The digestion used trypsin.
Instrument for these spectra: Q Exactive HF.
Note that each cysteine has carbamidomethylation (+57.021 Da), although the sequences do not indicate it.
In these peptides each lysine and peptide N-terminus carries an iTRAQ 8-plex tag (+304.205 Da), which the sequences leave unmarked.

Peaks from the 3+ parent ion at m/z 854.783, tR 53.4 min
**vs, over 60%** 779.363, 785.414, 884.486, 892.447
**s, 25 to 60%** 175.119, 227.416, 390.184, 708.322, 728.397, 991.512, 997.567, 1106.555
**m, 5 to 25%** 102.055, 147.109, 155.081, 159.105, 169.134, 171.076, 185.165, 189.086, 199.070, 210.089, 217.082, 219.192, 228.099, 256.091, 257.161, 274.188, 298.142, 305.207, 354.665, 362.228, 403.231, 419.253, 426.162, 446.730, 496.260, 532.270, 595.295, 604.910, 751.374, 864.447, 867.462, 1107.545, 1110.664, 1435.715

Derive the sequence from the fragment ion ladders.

Precursor record: m/z 854.783 | charge 3+ | neutral mass 2561.327 Da.

We read the y series from the C-terminus, starting from water plus a proton (19.018):
y1 175.119: +156.101 = R
y2 274.188: +99.069 = V
y3 403.231: +129.043 = E
y4 532.270: +129.039 = E
y6 728.397: +196.127 = maybe P + V; order not shown
y7 785.414: +57.017 = G
y8 884.486: +99.072 = V
y9 997.567: +113.081 = L/I
y10 1110.664: +113.097 = L/I
Last y -> MH+ (whole peptide): 1451.67 = a gap, not read here

b-ion ladder, read starting at the N-terminus, from a single proton (1.007):
b1 362.228: +361.221 = G with the terminal +304.21
b2 419.253: +57.025 = G
b4 708.322: +289.069 = maybe C(+57.02) + E; order not shown
b5 779.363: +71.041 = A
b6 892.447: +113.084 = L/I
b7 991.512: +99.065 = V
b8 1106.555: +115.043 = D

Joining the ladders at b 1106.555 and y 1110.664: 346.12 = maybe C(+57.02) + W; order not shown

Reading, N- to C-terminus: GG[289.069 Da]ALVD[346.12 Da]LLVG[196.127 Da]EEVR (unresolved stretches are given as masses). I and L are not distinguished.

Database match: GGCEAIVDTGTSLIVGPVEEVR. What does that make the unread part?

289.069: C[Carbamidomethyl]E, 289.073 by calculation
346.12: TGTS, 346.149 by calculation
196.127: PV, 196.121 by calculation
Total: 2561.331 Da calculated, 2561.327 Da from the precursor.

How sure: 99%
Peak assignments: 779.363 (b(5)); 892.447 (b(6)); 785.414 (y(7)); 884.486 (y(8)); 708.322 (b(4)); 997.567 (y(9)); 728.397 (y(6)); 991.512 (b(7)); 1106.555 (b(8)); 175.119 (y(1)); 274.188 (y(2)); 257.161 (y(2)-NH3); 751.374 (a(5)); 403.231 (y(3)); 155.081 (GP internal); 171.076 (TS-H2O internal); 867.462 (y(8)-NH3); 419.253 (b(2)); 1110.664 (y(10)); 532.270 (y(4)); 189.086 (TS internal); 362.228 (b(1)); 199.070 (DT-H2O internal); 102.055 (imm E); 217.082 (DT internal)